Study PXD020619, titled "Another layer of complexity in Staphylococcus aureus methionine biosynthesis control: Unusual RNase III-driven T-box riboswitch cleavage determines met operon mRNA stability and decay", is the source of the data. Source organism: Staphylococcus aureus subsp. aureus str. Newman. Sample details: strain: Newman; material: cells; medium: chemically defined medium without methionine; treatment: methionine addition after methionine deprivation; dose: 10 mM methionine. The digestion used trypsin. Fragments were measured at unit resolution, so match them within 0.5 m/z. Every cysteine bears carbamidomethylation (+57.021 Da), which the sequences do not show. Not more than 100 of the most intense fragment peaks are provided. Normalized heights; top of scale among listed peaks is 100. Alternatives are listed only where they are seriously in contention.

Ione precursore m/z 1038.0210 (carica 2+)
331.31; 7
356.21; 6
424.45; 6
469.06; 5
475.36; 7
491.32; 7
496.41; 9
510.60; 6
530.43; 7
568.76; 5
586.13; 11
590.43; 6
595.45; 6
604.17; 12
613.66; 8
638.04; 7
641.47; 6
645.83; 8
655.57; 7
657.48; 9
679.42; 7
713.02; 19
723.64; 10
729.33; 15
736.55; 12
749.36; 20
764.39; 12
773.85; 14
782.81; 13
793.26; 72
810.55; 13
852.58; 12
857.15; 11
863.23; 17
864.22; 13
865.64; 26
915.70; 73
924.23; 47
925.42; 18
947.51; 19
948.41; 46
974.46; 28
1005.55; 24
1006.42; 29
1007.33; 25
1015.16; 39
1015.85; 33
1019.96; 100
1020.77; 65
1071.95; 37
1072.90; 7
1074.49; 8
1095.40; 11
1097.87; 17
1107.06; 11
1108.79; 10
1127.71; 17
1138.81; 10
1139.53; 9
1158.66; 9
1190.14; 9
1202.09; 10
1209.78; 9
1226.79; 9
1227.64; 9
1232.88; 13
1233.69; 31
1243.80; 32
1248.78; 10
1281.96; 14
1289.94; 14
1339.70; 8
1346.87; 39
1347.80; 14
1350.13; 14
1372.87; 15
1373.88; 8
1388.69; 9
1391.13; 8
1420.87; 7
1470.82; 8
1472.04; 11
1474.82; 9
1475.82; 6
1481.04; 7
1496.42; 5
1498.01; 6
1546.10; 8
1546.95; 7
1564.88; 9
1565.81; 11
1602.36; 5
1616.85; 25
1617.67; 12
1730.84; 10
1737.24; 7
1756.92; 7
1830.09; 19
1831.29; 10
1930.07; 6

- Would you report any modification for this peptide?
  No.

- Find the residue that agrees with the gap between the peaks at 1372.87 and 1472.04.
  A difference of 99.17 is observed; it matches valine (V), residue mass 99.07.

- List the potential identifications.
  VEFDIVEGDRGEQAANVVK (confident, 99%)

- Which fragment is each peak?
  {"530.43": "y5", "915.70": "y9", "1071.95": "y10", "1243.80": "y12", "1372.87": "y13", "1472.04": "y14", "736.55": "y14++", "793.26": "y15++", "924.23": "y17++", "491.32": "b4", "1346.87": "b12", "1474.82": "b13", "1546.10": "b14", "1616.85": "b15", "1730.84": "b16", "1830.09": "b17", "1226.79": "y12-NH3", "1072.90": "y10 13C", "1347.80": "b12 13C", "1373.88": "y13 13C", "1475.82": "b13 13C", "1546.95": "b14 13C", "1617.67": "b15 13C"}